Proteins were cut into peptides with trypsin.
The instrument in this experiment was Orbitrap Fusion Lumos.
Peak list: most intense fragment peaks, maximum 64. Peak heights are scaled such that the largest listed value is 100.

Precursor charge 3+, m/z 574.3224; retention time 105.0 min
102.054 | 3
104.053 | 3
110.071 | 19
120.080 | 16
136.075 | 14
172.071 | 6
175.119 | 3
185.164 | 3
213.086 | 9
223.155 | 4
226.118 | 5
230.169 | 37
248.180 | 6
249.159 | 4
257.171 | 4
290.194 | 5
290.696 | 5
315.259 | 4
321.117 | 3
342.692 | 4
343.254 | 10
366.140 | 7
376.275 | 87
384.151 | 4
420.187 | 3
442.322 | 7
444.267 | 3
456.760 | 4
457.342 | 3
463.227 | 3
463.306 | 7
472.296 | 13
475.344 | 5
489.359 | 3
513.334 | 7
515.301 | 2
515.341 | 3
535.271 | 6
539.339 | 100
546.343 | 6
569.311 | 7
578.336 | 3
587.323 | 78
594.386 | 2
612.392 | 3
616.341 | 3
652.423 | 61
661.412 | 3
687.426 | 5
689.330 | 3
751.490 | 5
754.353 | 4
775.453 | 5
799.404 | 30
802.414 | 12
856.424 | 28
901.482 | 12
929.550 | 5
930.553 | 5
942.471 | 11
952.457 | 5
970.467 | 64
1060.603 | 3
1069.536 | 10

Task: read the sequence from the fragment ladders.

With a charge of 3+, the precursor at m/z 574.3224 amounts to 1719.945 Da as a neutral molecule.

The y-ion series, read from the C-terminus, with a start of 19.018 (water plus a proton):
y1 376.275: +357.257 = K(+229.16)
y2 539.339: +163.064 = Y
y3 652.423: +113.084 = L/I
y4 751.490: +99.067 = V
How far from the last y ion to MH+? 969.46 = a gap that this step does not resolve

b series read N-terminus first; origin at a proton (1.007):
b1 343.254: +342.247 = L/I with the terminal +229.16
b2 472.296: +129.042 = E
b3 587.323: +115.027 = D
b5 799.404: +212.081 = possibly D + P (order not shown)
b6 856.424: +57.020 = G
b7 970.467: +114.043 = N
b8 1069.536: +99.069 = V
Last b ion to MH+ minus water: 633.41 = a gap that this step does not resolve

These singly charged ions give only part of the sequence: [+229.1629]-LED<gap 212.081>GNVLYK[+229.1629]. L is written for L/I.

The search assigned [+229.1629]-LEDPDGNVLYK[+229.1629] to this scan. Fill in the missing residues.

PD accounts for the 212.081 gap (calc. 212.080).
Calculated mass 1719.945 Da; observed 1719.945 Da.

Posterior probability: 0.99
Peak identities: 539.339 -> y2, 376.275 -> y1, 587.323 -> b3, 970.467 -> b7, 652.423 -> y3, 230.169 -> tag ion, 799.404 -> b5, 856.424 -> b6, 136.075 -> imm Y, 472.296 -> b2, 942.471 -> a7, 1069.536 -> b8, 343.254 -> b1, 213.086 -> int. DP, 569.311 -> b3-H2O, 172.071 -> int. GN, 952.457 -> b7-H2O, 751.490 -> y4, 384.151 -> int. PDGN, 315.259 -> a1, 102.054 -> imm E